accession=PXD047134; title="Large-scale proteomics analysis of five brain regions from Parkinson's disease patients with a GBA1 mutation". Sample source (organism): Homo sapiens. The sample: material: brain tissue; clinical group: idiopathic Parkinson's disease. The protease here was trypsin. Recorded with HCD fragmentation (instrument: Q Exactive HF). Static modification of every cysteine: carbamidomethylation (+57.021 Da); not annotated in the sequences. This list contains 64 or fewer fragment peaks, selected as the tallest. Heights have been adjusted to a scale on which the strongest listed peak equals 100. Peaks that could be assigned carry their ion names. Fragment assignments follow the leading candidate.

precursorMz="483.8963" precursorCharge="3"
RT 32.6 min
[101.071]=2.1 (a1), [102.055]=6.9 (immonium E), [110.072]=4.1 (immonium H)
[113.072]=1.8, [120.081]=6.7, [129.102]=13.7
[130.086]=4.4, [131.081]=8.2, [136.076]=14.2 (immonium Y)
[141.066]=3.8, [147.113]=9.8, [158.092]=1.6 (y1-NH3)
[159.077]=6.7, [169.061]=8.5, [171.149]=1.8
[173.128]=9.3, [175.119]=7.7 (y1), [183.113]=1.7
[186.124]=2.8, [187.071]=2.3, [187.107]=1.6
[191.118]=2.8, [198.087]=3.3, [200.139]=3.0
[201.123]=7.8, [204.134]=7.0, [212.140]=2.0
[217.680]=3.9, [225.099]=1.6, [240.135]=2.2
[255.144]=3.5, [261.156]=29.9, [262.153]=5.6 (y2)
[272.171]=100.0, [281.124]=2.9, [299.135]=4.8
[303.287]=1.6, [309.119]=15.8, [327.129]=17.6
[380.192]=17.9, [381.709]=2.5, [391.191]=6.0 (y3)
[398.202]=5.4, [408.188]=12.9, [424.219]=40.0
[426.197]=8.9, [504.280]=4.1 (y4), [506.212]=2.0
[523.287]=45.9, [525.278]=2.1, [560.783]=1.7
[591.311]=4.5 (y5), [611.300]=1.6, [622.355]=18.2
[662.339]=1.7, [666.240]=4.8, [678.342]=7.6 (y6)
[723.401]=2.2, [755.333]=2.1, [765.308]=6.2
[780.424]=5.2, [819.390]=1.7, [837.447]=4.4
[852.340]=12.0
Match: QQHQSYSSLESR (confidence 90%)
Elemental formula: C59H92N20O23 | Theoretical neutral mass: 1448.6644 Da | Bonds covered: 6 of 11 | Species: Homo sapiens | Order not shown by the fragments: Q1-Y6